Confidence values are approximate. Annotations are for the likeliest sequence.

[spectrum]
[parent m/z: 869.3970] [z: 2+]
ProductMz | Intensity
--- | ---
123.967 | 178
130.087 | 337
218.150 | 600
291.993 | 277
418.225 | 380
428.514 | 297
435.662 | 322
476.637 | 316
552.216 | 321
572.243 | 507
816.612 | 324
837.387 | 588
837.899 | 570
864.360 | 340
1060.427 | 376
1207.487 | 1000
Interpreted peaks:
218.150	y(2)
418.225	y(4)
552.216	b(5)
1060.427	b(9)
1207.487	b(10)
130.087	y(1)-17
ID: HNNADHLEEM[Oxidation]LAEAK [0.90]
Modified residues: oxidation on M10
Elemental formula: C71H112N22O27S
Calculated mass: 1736.7788 Da
Matched intensity: 45%
Cleavages seen: 5 of 14
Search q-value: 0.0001
Protein match: Serine palmitoyltransferase 1 (LOC113498039, A0A7E5VZE6)
Location: 185-199
Protein's organism: Trichoplusia ni
Precursor neutral mass: 1736.779 Da
Order not shown by the fragments: H1-D5, H6-E9, A12-E13, A14-K15

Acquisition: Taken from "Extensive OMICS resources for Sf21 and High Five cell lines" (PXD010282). The study's record names Spodoptera frugiperda and Trichoplusia ni. Sample conditions: strain: High Five; material: cells; extract: tryptic peptides, high pH reversed-phase prefractionated; method: MaxQuant Andromeda peak list, HCD FTMS. Proteolysis was carried out with trypsin. Multiply charged fragments may be listed at their singly charged m/z, since the data were charge-deconvoluted.